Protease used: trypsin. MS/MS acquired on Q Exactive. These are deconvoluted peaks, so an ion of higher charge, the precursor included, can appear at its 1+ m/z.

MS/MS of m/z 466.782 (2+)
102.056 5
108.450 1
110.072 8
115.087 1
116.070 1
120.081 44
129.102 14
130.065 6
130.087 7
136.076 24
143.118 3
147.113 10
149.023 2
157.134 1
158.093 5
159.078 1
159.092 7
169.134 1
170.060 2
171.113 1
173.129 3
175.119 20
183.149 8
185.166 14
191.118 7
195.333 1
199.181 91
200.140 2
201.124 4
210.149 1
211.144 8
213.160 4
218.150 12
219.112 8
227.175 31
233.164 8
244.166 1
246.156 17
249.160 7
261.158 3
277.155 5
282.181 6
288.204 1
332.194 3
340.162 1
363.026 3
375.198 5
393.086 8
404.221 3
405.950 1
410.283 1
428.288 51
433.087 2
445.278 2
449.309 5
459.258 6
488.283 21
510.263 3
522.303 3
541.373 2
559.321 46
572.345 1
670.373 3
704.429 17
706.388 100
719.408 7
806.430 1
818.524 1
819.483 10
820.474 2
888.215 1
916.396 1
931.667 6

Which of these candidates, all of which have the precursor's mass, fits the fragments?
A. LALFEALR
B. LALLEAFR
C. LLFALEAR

Chosen: C (LLFALEAR).

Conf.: confident
Peaks accounted for: y6 = 706.388, a2 = 199.181, y5 = 559.321, Imm-F = 120.081, b2 = 227.175, y4 = 488.283, y1 = 175.119, y2 = 246.156, int(LF-CO) = 233.164, int(FA) = 219.112, int(FA-CO) = 191.118, Imm-E = 102.056, y1-NH3 = 158.093, y3 = 375.198, int(LF) = 261.158, int(LFA) = 332.194, b4 = 445.278